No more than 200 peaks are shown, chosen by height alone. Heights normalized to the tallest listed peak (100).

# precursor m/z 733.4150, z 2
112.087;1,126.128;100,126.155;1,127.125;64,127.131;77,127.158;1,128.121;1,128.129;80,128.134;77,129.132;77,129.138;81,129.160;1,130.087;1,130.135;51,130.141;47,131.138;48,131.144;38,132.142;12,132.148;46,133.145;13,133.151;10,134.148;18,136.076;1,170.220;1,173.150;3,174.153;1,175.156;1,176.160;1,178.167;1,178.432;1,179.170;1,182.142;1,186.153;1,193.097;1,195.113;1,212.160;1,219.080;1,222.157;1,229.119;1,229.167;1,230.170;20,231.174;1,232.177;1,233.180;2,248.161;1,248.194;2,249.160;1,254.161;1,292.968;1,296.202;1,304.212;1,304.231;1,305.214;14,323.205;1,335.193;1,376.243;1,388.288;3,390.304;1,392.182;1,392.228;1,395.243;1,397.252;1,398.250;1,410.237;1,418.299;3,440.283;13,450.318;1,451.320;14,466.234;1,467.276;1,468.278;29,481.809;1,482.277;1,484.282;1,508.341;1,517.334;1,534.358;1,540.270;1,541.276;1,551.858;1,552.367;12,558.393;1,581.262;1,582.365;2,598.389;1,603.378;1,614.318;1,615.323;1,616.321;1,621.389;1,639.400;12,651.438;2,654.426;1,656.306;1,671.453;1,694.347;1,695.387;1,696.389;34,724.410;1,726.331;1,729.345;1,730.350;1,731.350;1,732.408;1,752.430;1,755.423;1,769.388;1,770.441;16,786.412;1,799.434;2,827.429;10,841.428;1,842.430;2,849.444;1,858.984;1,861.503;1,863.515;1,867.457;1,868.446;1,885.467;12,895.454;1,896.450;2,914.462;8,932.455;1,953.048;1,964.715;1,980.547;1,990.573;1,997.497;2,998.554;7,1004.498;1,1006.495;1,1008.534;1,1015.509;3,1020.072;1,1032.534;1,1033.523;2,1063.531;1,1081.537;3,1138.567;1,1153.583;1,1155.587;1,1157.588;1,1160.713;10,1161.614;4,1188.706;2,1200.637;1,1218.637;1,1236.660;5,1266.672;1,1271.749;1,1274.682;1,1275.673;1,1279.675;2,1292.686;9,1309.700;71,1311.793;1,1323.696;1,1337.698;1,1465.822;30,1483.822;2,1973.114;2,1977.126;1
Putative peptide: (+304.21)-YIDMSTK(+304.21)
Chance of being right: 99%
Theoretical neutral mass: 1464.8143 Da
Precursor mass error: +0.7 ppm
From protein: ATP synthase peripheral stalk subunit OSCP, mitochondrial (ATP5PO, A0A9F2MVE1)
Position in protein: 192-198
Peak identities:
ion	m/z
reporter ion	126.128
reporter ion	127.125
reporter ion	127.131
reporter ion	128.121
reporter ion	128.129
reporter ion	128.134
reporter ion	129.132
reporter ion	129.138
reporter ion	130.135
reporter ion	130.141
reporter ion	131.138
reporter ion	131.144
reporter ion	132.142
reporter ion	132.148
reporter ion	133.145
reporter ion	133.151
reporter ion	134.148
imm Y	136.076
internal MS	219.080
internal ID	229.119
whole tag	305.214
a1	440.283
y1	451.320
b1	468.278
y2-H2O	534.358
y2	552.367
y3-H2O	621.389
y3	639.400
b3	696.389
precursor-H2O++	724.410
y4-H2O	752.430
y4	770.441
a4	799.434
b4	827.429
y5-H2O	867.457
y5-NH3	868.446
y5	885.467
b5-H2O	896.450
b5	914.462
y6-H2O	980.547
b6-H2O	997.497
y6	998.554
b6	1015.509
precursor	1465.822

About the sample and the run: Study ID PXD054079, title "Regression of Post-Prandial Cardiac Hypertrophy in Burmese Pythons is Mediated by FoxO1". organism=Python bivittatus. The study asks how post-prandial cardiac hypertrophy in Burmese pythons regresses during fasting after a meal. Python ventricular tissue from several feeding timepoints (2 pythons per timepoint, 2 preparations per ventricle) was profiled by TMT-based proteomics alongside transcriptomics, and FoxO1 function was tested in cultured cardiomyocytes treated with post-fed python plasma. Recorded for this sample: material: heart ventricle tissue; mixed: pooled feeding timepoints (TMT multiplex). The enzyme used for digestion was trypsin. Instrument | Q Exactive HF-X. Fragment peaks have been charge-reduced to 1+ wherever their charge could be determined.